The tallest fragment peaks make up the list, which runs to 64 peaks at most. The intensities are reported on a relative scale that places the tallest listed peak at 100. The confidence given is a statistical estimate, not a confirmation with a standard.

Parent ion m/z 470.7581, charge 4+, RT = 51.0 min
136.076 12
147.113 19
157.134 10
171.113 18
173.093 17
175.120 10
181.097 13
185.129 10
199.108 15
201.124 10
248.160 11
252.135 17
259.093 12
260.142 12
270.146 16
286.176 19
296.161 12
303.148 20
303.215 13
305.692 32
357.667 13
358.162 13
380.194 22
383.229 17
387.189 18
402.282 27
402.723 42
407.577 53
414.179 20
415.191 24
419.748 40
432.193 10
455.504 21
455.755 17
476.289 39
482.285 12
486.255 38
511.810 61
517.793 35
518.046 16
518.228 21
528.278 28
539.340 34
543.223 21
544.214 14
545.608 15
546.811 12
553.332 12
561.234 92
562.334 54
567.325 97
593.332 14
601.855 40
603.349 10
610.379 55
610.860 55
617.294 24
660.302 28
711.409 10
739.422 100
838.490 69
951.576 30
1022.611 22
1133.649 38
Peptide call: [+43.0058]-MKEEVPTALVEAHVRK
Probability correct: 0.99
PTMs: carbamylation on the N-terminus
Chemical formula: C81H138N24O25S
Monoisotopic mass: 1878.9986 Da
Precursor error: +2.5 ppm
Matched intensity: 69%
Protein match: SWI/SNF complex subunit SMARCC2 (SMARCC2, Q8TAQ2)
Residues: 703-718
Organism: Homo sapiens
Fragment assignments:
y1: 147.11
AL-CO internal: 157.13
PT-CO internal: 171.11
TA internal: 173.09
PT-H2O internal: 181.10
AL internal: 185.13
PT internal: 199.11
PTA-H2O internal: 252.14
EE internal: 259.09
PTA internal: 270.15
TAL internal: 286.18
b2: 303.15
y2: 303.22
y5++: 305.69
EEV internal: 358.16
PTAL internal: 383.23
KEE internal: 387.19
y3: 402.28
y11+++: 407.58
b3-H2O: 414.18
y7++: 419.75
b3: 432.19
y8++: 476.29
KEEV internal: 486.26
y9++: 511.81
y4: 539.34
b4-H2O: 543.22
b4-NH3: 544.21
y10-H2O++: 553.33
b4: 561.23
y10++: 562.33
y11-H2O++: 601.86
y5: 610.38
y11++: 610.86
b5: 660.30
y6: 739.42
y7: 838.49
y8: 951.58
y9: 1022.61

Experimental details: Origin (species): Homo sapiens. Recorded for this sample: strain: U2OS; treatment: hydroxyurea; time: 24 h; extract: His10-SUMO-2 conjugate purification (denaturing). Proteolysis: trypsin. Spectra were acquired by HCD fragmentation.